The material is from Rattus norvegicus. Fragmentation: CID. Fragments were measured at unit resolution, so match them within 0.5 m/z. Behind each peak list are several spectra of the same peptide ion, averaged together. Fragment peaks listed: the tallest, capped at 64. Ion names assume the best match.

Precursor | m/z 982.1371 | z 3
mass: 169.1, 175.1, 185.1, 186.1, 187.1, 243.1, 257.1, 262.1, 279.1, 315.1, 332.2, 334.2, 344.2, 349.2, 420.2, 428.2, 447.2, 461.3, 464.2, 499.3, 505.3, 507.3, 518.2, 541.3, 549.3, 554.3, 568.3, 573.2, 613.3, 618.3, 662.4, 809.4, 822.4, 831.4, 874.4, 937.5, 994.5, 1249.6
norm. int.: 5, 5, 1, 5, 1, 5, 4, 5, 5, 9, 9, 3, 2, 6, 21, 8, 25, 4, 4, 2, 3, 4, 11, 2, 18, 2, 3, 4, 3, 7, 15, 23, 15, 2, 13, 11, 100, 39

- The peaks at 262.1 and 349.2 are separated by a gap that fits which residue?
  The residue matching the gap of 87.1 is serine (S), residue mass 87.0.

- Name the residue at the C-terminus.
  That is arginine (R).

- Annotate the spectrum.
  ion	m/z
b2-NH3	169.1
y1	175.1
b2	186.1
b3	243.1
y2	262.1
y3-NH3 or y6^2+	332.2
y3	349.2
y4	420.2
b5	505.3
y5	549.3
b6	618.3
y6	662.4
y7	809.4
b8	822.4
y8	937.5
y9	994.5
b12 or y12	1249.6

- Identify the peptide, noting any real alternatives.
  GQGVYLGM(+15.99)PGC(+57.02)LPAYDALAGQFIEASSR
Reliability: firm

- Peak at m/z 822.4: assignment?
  The ion at m/z 822.4 is b8, corresponding to the first 8 residues (GQGVYLGM), charge 1+.

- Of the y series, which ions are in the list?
  y1, y2, y3, y4, y5, y6, y7, y8 and y9.

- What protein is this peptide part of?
  Endoplasmic reticulum resident protein 29 (Erp29, P52555), residues 147 to 174.